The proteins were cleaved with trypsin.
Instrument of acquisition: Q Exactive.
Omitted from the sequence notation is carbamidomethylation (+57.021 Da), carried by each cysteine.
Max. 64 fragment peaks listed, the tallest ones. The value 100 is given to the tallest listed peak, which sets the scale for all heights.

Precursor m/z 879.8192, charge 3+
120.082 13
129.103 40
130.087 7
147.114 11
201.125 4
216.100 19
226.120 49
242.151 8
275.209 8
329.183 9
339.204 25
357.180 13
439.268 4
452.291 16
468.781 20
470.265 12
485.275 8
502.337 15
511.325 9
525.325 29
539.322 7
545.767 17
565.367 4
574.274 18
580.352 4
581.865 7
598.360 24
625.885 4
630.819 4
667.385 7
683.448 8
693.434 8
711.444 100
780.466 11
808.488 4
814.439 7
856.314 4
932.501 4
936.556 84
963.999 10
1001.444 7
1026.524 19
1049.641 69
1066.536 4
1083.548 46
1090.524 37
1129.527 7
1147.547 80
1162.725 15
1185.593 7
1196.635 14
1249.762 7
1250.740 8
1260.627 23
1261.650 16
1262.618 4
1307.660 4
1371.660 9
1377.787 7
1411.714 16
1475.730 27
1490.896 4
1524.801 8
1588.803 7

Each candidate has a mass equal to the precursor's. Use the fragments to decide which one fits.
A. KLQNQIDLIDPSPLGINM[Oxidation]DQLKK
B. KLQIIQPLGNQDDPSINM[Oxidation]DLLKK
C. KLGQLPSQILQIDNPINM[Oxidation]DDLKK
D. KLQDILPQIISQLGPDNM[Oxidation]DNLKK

Choice D, KLQDILPQIISQLGPDNM[Oxidation]DNLKK.

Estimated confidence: 99%
Identified fragments:
- y1, 147.114
- y2, 275.209
- y4, 502.337
- y9, 1090.524
- y9++, 545.767
- y10, 1147.547
- y10++, 574.274
- y11, 1260.627
- y11++, 630.819
- y13, 1475.730
- y14, 1588.803
- y17++, 963.999
- b4, 485.275
- b5, 598.360
- b6, 711.444
- b7, 808.488
- b8, 936.556
- b8++, 468.781
- b9, 1049.641
- b9++, 525.325
- b10, 1162.725
- b10++, 581.865
- b11, 1249.762
- b13, 1490.896
- y1-H2O, 129.103
- y1-NH3, 130.087
- y9-CH4SO, 1026.524
- y10-CH4SO, 1083.548
- y10-H2O, 1129.527
- y11-CH4SO, 1196.635
- y12-NH3, 1371.660
- y14-CH4SO, 1524.801
- b5-H2O, 580.352
- b6-H2O, 693.434
- a6, 683.448
- int(IS), 201.125
- int(SQ), 216.100
- int(PQ), 226.120
- int(LQ), 242.151
- int(ISQ), 329.183
- int(LPQ), 339.204
- int(LQD), 357.180
- int(ILPQ), 452.291
- int(LQDI), 470.265
- int(PQIIS), 539.322
- int(PQIISQ), 667.385